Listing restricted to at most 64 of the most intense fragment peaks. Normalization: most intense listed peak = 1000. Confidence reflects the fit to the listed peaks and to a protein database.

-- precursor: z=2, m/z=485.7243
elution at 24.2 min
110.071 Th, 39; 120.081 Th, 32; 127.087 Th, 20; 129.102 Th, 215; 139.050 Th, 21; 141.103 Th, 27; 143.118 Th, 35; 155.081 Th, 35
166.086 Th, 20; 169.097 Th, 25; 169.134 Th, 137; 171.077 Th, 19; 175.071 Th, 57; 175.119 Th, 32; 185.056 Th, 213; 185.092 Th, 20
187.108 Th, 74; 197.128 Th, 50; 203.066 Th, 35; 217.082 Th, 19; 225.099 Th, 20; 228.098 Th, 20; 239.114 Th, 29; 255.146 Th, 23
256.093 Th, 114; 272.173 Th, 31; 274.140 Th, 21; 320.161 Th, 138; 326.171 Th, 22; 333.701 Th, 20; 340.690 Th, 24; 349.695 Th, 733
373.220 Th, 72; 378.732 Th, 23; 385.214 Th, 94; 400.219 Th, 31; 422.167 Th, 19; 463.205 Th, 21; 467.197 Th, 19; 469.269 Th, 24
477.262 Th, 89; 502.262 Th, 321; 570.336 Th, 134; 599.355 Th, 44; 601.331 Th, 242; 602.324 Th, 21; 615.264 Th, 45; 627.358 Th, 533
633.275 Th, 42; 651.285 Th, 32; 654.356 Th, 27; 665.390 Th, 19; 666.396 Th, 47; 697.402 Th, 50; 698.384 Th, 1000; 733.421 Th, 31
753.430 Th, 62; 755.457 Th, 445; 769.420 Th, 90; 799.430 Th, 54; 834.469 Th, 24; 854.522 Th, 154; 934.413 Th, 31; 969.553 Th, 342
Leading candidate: THSHSTPGF
ID confidence: 90%
PTMs: none; Molecular formula: C42H59N13O14; Explained intensity: 5%; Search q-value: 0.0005; From protein: Mucin-3B (MUC3B, Q9H195); Species: Homo sapiens; Observed mass: 969.434 Da
Fragment matches: y3 (320.161), b6-H2O (633.275), Imm-H (110.071), Imm-F (120.081), b6 (651.285), b2 (239.114), b4 (463.205), y1 (166.086)
Probably mixed in: DSAPVETPR, charge 2, m/z 486.24; its peaks: y1 (175.119), b2 (203.066), y2 (272.173), y3 (373.220), y4 (502.262), y5 (601.331), y6 (698.384), y7 (769.420)

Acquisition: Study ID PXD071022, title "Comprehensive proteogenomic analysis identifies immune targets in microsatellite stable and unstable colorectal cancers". Species sampled: Homo sapiens. The samples were not digested with a protease. Instrument = Orbitrap Ascend.